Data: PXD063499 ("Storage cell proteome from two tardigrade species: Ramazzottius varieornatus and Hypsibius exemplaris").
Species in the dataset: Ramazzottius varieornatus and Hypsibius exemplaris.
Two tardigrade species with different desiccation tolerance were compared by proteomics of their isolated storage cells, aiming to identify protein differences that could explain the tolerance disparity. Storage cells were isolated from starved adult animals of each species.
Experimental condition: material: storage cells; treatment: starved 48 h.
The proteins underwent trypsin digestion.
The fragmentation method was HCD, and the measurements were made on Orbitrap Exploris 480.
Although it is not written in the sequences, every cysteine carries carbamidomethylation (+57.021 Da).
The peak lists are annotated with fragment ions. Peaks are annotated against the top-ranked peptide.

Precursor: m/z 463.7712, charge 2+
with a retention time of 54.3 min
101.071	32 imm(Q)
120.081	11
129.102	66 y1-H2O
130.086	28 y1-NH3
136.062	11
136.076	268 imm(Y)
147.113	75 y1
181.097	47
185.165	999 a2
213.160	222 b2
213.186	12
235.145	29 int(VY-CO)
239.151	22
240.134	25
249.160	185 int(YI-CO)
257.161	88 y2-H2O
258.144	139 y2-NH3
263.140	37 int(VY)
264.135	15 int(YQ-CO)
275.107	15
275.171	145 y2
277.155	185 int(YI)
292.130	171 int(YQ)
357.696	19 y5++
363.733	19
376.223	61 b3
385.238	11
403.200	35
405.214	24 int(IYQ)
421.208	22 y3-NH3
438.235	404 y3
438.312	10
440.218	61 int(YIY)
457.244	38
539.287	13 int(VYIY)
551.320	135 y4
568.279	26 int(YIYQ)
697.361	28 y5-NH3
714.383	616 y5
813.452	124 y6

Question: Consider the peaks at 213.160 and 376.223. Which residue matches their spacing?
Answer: The gap comes to 163.063. The residue that fits is tyrosine (Y), residue mass 163.063.

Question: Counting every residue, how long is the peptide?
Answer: Residue count: 7.

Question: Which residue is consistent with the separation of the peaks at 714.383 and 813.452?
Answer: That is a gap of 99.069, so it matches valine (V) (residue mass 99.068).

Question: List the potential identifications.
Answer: LVYIYQK (almost certain, 99%)

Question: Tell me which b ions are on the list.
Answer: b2 and b3.

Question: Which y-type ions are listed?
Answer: y1, y2, y3, y4, y5 and y6.